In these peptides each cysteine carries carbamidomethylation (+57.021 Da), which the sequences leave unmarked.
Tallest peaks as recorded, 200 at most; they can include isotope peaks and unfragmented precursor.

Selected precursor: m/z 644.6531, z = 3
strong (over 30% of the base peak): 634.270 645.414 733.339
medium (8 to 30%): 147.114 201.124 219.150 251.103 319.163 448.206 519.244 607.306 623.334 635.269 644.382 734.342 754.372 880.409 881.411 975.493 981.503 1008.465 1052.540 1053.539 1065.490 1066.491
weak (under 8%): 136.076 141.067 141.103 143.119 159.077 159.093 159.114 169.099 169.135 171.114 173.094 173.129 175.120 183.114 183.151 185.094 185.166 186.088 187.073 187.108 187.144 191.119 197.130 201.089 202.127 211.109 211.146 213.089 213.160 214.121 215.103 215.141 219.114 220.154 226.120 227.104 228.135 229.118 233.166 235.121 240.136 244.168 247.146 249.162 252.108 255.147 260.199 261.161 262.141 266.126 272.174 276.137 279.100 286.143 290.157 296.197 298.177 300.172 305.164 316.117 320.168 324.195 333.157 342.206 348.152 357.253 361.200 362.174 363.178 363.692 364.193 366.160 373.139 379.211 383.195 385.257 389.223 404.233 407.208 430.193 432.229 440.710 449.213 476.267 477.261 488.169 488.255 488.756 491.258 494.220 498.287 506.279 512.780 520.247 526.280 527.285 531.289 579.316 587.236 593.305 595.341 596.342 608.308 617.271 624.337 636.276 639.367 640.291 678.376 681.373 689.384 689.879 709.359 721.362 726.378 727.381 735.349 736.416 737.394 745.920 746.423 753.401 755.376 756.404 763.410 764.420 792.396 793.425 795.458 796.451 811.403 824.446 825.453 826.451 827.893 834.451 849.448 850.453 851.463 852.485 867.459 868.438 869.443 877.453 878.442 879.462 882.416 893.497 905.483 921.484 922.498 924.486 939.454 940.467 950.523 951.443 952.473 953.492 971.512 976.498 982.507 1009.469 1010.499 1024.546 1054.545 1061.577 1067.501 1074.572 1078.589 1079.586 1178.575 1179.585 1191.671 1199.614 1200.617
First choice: MPHQLFIGGAFVDAEGDK
Reliability: confident, 99%
Monoisotopic mass: 1930.9247 Da
Precursor mass error: +6.6 ppm
Explained intensity: 55%
Cleavages seen: 15 of 17
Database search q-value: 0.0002
Organism: Equus caballus
Assigned peaks: {"143.119": "int IG-CO", "147.114": "y1", "159.077": "int DA-CO", "171.114": "int IG", "173.094": "int AE-CO", "186.088": "int GGA", "187.073": "int DA", "187.108": "int VD-CO", "191.119": "int AF-CO", "201.089": "int AE", "215.103": "int VD", "219.114": "int AF", "219.150": "int FV-CO", "220.154": "int FV-CO iso1", "228.135": "int IGG", "233.166": "int LF-CO", "235.121": "int PH", "247.146": "int FV", "261.161": "int LF", "262.141": "y2", "266.126": "int HQ", "276.137": "int GAF", "286.143": "int VDA", "316.117": "int DAE", "319.163": "y3", "320.168": "y3 iso1", "333.157": "int GGAF", "348.152": "b3-H2O", "362.174": "int FVD", "363.178": "int PHQ", "366.160": "b3", "373.139": "int DAEG", "379.211": "int HQL", "389.223": "int QLF", "430.193": "y4-H2O", "440.710": "y8^2", "448.206": "y4", "449.213": "y4 iso1", "476.267": "int PHQL", "491.258": "b9^2", "494.220": "b4", "519.244": "y5", "520.247": "y5 iso1", "526.280": "int HQLF", "527.285": "int HQLF iso1", "607.306": "b5", "608.308": "b5 iso1", "623.334": "int PHQLF", "624.337": "int PHQLF iso1", "634.270": "y6", "635.269": "y6 iso1", "636.276": "y6 iso2", "726.378": "a6", "727.381": "a6 iso1", "733.339": "y7", "734.342": "y7 iso1", "735.349": "y7 iso2", "736.416": "int PHQLFI", "754.372": "b6", "755.376": "b6 iso1", "849.448": "b7-H2O", "867.459": "b7", "880.409": "y8", "881.411": "y8 iso1", "882.416": "y8 iso2", "924.486": "b8", "951.443": "y9", "981.503": "b9", "982.507": "b9 iso1", "1008.465": "y10", "1009.469": "y10 iso1", "1024.546": "a10", "1052.540": "b10", "1053.539": "b10 iso1", "1054.545": "b10 iso2", "1065.490": "y11", "1066.491": "y11 iso1", "1067.501": "y11 iso2", "1178.575": "y12", "1179.585": "y12 iso1", "1199.614": "b11", "1200.617": "b11 iso1"}

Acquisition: The sample was taken from Equus caballus. Conditions of this sample: material: airway mucus from bronchoalveolar lavage fluid; extract: Alcian Blue precipitated mucus pellet, FASP tryptic digest. Digestion: trypsin. Instrument: Q Exactive HF; fragmentation: HCD.